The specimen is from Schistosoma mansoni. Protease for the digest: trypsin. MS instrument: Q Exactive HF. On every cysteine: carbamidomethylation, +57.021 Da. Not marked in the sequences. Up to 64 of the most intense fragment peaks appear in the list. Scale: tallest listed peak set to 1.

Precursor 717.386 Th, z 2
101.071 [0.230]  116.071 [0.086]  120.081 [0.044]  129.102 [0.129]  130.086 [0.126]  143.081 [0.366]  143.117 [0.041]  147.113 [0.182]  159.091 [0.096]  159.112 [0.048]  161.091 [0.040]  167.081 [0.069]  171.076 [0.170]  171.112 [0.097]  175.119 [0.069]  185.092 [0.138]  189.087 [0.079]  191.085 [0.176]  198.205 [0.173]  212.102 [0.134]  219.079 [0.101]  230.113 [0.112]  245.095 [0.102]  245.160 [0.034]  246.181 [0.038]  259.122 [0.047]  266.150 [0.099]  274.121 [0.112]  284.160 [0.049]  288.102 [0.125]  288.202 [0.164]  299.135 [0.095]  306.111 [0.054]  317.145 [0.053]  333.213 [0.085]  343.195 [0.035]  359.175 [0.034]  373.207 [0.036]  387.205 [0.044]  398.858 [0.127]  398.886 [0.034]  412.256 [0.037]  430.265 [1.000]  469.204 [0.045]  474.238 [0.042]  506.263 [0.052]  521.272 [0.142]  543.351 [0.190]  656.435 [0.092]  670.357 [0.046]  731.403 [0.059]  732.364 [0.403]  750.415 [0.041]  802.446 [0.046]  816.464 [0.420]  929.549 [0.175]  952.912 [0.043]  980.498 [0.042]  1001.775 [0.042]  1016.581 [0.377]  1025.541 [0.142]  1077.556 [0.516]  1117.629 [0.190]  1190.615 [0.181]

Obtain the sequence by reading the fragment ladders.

Precursor (2+) at m/z 717.386: neutral mass 1432.757 Da.

y series, reading in from the C-terminus, initial value water plus a proton (19.018):
y1 147.113: +128.095 = K
y2 246.181: +99.068 = V
y3 333.213: +87.032 = S
y4 430.265: +97.052 = P
y5 543.351: +113.086 = L/I
y6 656.435: +113.084 = L/I
y7 816.464: +160.029 = C(+57.02)
y8 929.549: +113.085 = L/I
y9 1016.581: +87.032 = S
y10 1117.629: +101.048 = T
Going from the last y ion to the whole peptide (MH+): 316.14 = a mass that would fit C(+57.02) + R

Take a proton (1.007) as the start and read the b series from the N-terminus:
b2 189.087: +188.080 = a mass that would fit G + M, or S + T
b3 317.145: +128.058 = Q

Sequence with mass gaps: [188.080]QTSLCLLPSVK. Leu and Ile weigh the same, so both are written L.

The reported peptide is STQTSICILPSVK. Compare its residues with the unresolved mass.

- ST: calculated 188.080, observed 188.080
Whole peptide: calculated 1432.760 Da, measured 1432.757.

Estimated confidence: 0.99
What each peak is: imm. Q (101.07), y1-H2O (129.10), y1-NH3 (130.09), y1 (147.11), a2 (161.09), b2-H2O (171.08), b2 (189.09), y2 (246.18), internal-PSV-H2O (266.15), internal-PSV (284.16), b3-H2O (299.14), b3 (317.15), y3 (333.21), internal-ICI (387.21), y4-H2O (412.26), y4 (430.27), internal-SICI (474.24), y5 (543.35), y6 (656.44), y7 (816.46), y8 (929.55), y9 (1016.58), y10 (1117.63)